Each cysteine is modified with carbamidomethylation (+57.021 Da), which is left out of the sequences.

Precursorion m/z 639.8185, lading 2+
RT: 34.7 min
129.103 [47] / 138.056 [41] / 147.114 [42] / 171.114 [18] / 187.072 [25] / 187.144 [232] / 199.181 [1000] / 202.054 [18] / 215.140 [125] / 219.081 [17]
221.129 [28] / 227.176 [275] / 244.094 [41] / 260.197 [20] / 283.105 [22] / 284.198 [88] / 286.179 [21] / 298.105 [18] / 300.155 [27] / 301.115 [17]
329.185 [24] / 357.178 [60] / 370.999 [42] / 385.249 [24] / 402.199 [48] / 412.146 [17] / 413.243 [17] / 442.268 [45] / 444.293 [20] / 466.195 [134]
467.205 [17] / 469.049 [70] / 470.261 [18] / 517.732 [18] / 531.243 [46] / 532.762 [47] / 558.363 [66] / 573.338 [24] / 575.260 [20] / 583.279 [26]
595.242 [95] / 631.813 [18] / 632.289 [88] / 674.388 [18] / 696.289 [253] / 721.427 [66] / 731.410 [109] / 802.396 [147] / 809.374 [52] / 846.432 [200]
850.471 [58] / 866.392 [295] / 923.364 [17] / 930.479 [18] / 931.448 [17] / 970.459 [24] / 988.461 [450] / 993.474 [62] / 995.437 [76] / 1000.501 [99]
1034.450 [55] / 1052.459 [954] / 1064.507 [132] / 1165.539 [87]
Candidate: IIGEGLTEGM(ox)DK
Confidence: secure
Modifications: oxidation on M10
Share of listed intensity explained: 78%
Bond coverage: 9 of 11
Protein: ADP-ribosylation factor-like protein 4C (ARL4C, P56559)
Measured neutral mass: 1277.622 Da
Residues the ladder does not order: G9-D11
Peak assignments: y(1) +K 147.114, y(4) +GM(ox)D 466.195, y(5) +E 595.242, y(6) +T 696.289, y(7) +L 809.374, y(8) +G 866.392, y(9) +E 995.437, y(10) +G 1052.459, y(11) +I 1165.539, y(11)^2 583.279, b(2) +II 227.176, b(3) +G 284.198, b(4) +E 413.243, b(5) +G 470.261, y(1)-H2O 129.103, y(4)-CH4SO 402.199, y(5)-CH4SO 531.243, y(6)-CH4SO 632.289, y(8)-CH4SO 802.396, y(10)-CH4SO 988.461, y(10)-H2O 1034.450, y(10)-H2O^2 517.732, a(2) 199.181, a(5) 442.268, int. IG 171.114, int. GE 187.072, int. LT-CO 187.144, int. LT 215.140, int. GEG 244.094, int. IGE 300.155, int. IGEG 357.178

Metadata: Organism(s): Homo sapiens. Note that fragmentation was by HCD.